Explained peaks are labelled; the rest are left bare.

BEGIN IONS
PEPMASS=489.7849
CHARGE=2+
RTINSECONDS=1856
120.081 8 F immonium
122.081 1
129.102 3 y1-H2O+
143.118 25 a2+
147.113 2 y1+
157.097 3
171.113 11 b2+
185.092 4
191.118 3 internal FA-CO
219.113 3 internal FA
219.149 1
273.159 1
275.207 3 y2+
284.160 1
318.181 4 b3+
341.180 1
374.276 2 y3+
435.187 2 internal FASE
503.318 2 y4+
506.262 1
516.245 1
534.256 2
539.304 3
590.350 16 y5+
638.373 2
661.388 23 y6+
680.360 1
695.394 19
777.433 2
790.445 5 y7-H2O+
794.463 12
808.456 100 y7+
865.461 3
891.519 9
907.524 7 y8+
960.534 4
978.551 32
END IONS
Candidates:
1. AVFASEVKK (firm, 99%)
PTMs: none; Chemical formula: C45H75N11O13; Theoretical neutral mass: 977.5546 Da; Mass error: +0.7 ppm; Intensity explained: 68%; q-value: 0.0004; Protein: rRNA 2'-O-methyltransferase fibrillarin (FBL, P22087); Location: 277-285; Taxon: Homo sapiens; Order taken from the database: none
Further peaks fit a co-eluting peptide: SPVGVNHRL/2 at m/z 489.78, with b2+ at 185.092, b3+ at 284.160, b4+ at 341.180, y4+ at 539.304, y5+ at 638.373, y6+ at 695.394, y7+ at 794.463, y8+ at 891.519

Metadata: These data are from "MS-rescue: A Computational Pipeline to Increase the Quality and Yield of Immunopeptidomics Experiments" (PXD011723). Sample from Homo sapiens. The sample: strain: Jurkat; material: cells; health: T-cell acute lymphoblastic leukemia; treatment: lysis with sodium deoxycholate; dose: 0.25% (w/v); extract: HLA class I immunoprecipitation (W6/32); fraction: pooled odd fractions. Which protease was used? None; the peptides were measured undigested. Spectra were acquired on Orbitrap Fusion Lumos.